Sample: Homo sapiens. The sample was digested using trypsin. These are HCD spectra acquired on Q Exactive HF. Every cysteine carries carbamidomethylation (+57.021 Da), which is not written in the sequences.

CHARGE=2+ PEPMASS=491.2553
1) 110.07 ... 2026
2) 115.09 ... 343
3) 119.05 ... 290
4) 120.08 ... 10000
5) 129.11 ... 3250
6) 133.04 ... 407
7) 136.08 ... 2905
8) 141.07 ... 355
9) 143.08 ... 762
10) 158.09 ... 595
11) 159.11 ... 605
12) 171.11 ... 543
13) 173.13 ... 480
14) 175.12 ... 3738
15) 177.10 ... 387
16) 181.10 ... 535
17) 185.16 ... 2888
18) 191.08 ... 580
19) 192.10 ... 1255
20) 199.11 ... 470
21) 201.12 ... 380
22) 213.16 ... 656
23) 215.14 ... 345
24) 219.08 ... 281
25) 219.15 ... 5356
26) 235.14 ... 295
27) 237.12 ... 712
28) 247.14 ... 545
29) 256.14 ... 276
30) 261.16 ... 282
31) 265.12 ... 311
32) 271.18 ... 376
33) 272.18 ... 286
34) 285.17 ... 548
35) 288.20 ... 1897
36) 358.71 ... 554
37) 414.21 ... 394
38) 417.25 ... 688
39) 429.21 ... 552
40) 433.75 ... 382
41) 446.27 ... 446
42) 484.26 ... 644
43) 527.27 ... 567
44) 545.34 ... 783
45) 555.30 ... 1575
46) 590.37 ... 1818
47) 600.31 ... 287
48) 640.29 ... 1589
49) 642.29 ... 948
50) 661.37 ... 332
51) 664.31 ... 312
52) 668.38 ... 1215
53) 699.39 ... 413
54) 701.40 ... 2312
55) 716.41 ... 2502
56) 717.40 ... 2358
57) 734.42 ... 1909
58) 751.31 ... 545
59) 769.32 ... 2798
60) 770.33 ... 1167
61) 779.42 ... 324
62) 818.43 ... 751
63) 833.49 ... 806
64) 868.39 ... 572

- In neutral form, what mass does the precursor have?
  Result 980.496 Da; calc: (m/z − 1.00728) × 2.

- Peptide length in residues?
  Peptide length = 9 residues.

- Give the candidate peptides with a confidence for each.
  YTGDVSALR - 99%

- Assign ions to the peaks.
  136.08 = Y immonium, 158.09 = y1-NH3, 175.12 = y1, 237.12 = a2, 265.12 = b2, 271.18 = y2-NH3, 288.20 = y2, 446.27 = y4, 545.34 = y5, 699.39 = y7-H2O, 818.43 = y8